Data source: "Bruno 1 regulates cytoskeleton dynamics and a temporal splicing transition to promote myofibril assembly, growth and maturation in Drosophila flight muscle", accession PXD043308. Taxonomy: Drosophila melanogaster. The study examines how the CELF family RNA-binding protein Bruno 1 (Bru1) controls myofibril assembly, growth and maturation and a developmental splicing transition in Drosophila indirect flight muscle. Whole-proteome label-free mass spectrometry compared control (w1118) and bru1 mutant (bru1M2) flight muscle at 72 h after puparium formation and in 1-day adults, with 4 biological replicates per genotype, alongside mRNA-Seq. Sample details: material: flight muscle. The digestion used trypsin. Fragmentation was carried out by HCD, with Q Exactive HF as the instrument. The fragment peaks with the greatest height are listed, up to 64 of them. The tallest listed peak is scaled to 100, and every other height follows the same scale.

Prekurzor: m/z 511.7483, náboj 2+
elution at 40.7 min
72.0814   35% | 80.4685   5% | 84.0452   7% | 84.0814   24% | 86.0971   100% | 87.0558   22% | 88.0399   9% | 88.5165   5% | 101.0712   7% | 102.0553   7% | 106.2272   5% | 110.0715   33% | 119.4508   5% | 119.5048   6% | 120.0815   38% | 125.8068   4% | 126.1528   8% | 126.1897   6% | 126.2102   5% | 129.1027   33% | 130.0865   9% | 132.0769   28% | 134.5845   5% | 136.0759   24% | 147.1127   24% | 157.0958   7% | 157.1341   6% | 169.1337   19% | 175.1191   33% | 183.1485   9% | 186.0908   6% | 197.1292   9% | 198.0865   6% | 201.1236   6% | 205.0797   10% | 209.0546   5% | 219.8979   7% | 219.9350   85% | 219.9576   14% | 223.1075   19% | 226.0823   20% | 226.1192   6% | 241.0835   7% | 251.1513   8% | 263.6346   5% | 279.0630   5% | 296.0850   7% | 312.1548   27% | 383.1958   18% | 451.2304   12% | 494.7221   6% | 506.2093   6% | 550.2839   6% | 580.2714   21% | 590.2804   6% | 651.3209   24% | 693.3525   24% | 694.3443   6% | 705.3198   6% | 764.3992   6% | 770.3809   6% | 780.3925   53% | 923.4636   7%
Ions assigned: y1 (175.1191), y3 (451.2304), y4 (580.2714), y5 (693.3525), y6 (780.3925), b2-NH3 (226.0823), a1 (87.0558), immonium E-H2O (84.0452), immonium L/I (86.0971), immonium Q (101.0712), immonium E (102.0553), immonium F (120.0815)
Match: NQSLEFER (99%)
Molecular formula: C43H67N13O16; Share of listed intensity explained: 35%; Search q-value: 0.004; Order taken from the database: N1-Q2, F6-E7